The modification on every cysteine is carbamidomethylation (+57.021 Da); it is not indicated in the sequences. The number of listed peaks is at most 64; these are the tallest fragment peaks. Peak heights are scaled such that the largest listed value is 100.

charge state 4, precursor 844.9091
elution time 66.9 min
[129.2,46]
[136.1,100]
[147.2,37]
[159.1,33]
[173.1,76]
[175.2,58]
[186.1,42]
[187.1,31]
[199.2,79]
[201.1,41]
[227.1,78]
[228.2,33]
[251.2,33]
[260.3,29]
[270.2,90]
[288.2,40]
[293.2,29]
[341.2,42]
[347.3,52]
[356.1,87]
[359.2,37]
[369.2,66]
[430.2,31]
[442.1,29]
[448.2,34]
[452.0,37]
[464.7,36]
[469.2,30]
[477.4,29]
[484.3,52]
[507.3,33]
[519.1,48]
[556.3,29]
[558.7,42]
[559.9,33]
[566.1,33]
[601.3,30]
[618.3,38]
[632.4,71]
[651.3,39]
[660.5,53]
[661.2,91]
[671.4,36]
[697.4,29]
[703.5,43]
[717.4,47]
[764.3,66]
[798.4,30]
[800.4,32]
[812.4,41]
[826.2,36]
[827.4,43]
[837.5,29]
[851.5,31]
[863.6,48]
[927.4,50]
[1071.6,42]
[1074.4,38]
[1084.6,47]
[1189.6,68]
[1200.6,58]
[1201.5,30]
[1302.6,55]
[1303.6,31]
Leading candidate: KMGEDM[Oxidation]HTIGFGIYEVPEELSGQTNIHLSK (prob. 80%) or KM[Oxidation]GEDMHTIGFGIYEVPEELSGQTNIHLSK (prob. 20%)
From protein: Calpain-2 catalytic subunit (CAPN2, P17655); Location: 421-450; Protein's organism: Homo sapiens
Peak labels, assuming the first: y1-H2O+ 129.2, Imm-Y 136.1, y1+ 147.2, b3++ 159.1, b2+ 260.3, y3+ 347.3, y4+ 484.3, b11++ 632.4, b13++ 717.4, y7+ 812.4, b15++ 863.6, y10+ 1084.6

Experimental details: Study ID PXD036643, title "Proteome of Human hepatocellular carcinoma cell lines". Species: Homo sapiens. Sample conditions: run type: fraction series; strain: HCCLM3; material: cultured cells; health: hepatocellular carcinoma; medium: DMEM with 10% fetal bovine serum; extract: whole-cell lysate tryptic peptides, high-pH reversed-phase fractionated; fraction: 5. Digestion protease: trypsin. Fragmentation by HCD; spectra measured on Q Exactive HF. Fragment tolerance: 0.5 m/z.